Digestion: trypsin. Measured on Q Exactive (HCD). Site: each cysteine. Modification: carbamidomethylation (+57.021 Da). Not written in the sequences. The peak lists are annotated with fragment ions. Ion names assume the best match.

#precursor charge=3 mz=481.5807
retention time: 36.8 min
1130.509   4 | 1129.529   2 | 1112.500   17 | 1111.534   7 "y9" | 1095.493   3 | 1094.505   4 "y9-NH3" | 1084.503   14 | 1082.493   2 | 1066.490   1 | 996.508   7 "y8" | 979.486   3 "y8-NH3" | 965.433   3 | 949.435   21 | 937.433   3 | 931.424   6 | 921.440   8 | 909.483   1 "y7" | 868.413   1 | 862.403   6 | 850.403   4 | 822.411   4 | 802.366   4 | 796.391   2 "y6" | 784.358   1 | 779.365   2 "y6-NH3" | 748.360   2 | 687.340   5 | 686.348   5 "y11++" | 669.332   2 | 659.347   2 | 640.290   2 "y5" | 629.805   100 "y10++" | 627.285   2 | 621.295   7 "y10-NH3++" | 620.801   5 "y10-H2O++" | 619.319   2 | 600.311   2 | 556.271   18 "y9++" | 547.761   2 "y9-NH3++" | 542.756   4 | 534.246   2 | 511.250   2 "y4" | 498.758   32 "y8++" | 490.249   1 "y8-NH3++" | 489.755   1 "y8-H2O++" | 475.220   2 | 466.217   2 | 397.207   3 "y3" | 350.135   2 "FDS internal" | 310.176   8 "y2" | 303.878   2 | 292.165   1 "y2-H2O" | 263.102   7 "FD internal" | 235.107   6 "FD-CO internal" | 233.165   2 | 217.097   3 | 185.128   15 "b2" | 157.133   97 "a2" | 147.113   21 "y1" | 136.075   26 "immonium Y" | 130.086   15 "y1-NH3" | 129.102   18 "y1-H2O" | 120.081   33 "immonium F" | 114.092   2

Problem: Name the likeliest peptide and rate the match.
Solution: AIFDSLRENSYK (secure, 99%)

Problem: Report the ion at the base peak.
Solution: For m/z 629.805, the assignment is y10++: the last 10 residues (FDSLRENSYK), charge 2+.

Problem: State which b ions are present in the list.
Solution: b2.

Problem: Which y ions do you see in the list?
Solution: y1, y2, y3, y4, y5, y6, y7, y8, y9, y10 and y11.

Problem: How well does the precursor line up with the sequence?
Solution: The expected m/z is 481.5807, making the error +0.1 ppm.